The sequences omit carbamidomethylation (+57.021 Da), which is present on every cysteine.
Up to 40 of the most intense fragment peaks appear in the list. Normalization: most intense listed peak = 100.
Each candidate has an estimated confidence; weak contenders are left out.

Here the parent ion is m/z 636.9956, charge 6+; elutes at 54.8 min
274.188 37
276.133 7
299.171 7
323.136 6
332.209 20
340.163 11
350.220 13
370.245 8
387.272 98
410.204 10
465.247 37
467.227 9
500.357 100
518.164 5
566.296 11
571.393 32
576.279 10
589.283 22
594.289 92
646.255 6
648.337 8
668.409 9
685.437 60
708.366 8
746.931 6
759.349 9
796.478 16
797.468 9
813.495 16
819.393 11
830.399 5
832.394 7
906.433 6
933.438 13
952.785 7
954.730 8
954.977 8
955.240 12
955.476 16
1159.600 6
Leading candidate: HLVDEPQNLIKQNCDQFEKLGEYGFQNALIVR at M+1 (0.80); HLVDEPQNLIKQN[Deamidated]CDQFEKLGEYGFQNALIVR (0.05)
The 1 Da shift has two readings: isotope or deamidation.
From protein: Albumin (ALB, P02769); Position in protein: 402-433; Protein's organism: Bos taurus; Precursor neutral mass: 3815.930 Da (M+1 peak)
Interpreted peaks (best match): 274.188 -> y2 +VR, 387.272 -> y3 +I, 500.357 -> y4 +L, 571.393 -> y5 +A, 685.437 -> y6 +N, 813.495 -> y7 +Q, 350.220 -> b3 +HLV, 465.247 -> b4 +D, 594.289 -> b5 +E, 819.393 -> b7 +PQ, 410.204 -> b7^2+, 933.438 -> b8 +N, 467.227 -> b8^2+, 952.785 -> b24^3+, 370.245 -> y3-NH3, 668.409 -> y6-NH3, 332.209 -> b3-H2O, 576.279 -> b5-H2O, 566.296 -> a5, 954.730 -> parent^4+, 276.133 -> internal QF, 299.171 -> internal NAL, 340.163 -> internal PQN, 518.164 -> internal QNCD, 954.977 -> parent^4+ isotope

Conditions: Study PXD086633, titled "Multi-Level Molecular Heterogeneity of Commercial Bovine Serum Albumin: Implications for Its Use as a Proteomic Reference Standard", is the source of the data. Species of origin: Bos taurus. The sample: material: commercial serum albumin preparation; commercial source: VWR; extract: reduced, carbamidomethylated, trypsin digest. Protein digestion was performed with trypsin. Mass spectrometer: Q Exactive. Fragmentation method: HCD.